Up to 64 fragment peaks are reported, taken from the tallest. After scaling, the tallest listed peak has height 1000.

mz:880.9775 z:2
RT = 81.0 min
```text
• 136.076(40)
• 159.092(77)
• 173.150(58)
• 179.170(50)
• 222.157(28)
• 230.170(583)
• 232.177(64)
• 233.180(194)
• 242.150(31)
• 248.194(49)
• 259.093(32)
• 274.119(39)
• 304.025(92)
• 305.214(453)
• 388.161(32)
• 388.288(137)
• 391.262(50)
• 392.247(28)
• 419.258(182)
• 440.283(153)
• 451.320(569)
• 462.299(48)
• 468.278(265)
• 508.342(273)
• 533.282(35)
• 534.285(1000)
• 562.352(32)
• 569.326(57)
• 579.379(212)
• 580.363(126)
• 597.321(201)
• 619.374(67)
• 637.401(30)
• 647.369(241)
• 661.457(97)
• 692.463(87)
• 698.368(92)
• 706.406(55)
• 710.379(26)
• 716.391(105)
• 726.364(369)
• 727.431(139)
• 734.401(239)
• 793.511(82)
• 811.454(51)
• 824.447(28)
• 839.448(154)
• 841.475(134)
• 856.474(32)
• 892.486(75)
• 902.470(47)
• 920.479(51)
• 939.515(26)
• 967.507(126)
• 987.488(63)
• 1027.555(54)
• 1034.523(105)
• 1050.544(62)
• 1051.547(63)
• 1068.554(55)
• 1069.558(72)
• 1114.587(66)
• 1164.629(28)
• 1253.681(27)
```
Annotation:
534.29: b2
451.32: y1
305.21: whole tag
647.37: b3
734.40: b4
419.26: b1
727.43: y3
841.48: y4
580.36: y2
1034.52: b6
716.39: b4-H2O
159.09: Imm-W
892.49: a5
619.37: a3
1114.59: y6
706.41: a4
1027.56: y5
920.48: b5
391.26: a1
902.47: b5-H2O
274.12: internal SW
562.35: y2-H2O
388.16: internal SWN
824.45: y4-NH3
Sequence: (tmtpro)-NDISWNFEK(tmtpro) 0.99
Mods: a TMTpro tag on the N-terminus and a TMTpro tag on K9; Molecular formula: C68[13C]14H123N15[15N]4O23; Calculated mass: 1759.9390 Da; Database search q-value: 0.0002; Source protein: Glutathione peroxidase 1 (Gpx1, P04041); Species: Rattus norvegicus; Order not shown by the fragments: none
Looks chimeric with: (tmtpro)-YEELQTLAGK(tmtpro) (2+), giving y2 508.34, y3 579.38, b2 597.32, y4 692.46, b3 726.36, y5 793.51, b4 839.45, b5 967.51, b6 1068.55

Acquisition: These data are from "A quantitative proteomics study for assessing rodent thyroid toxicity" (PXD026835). Organism(s): Rattus norvegicus. Experimental condition: strain: Wistar (RjHan:WI), male; material: liver; fraction: 1. The protease here was trypsin. Recorded with HCD fragmentation (instrument: Q Exactive HF).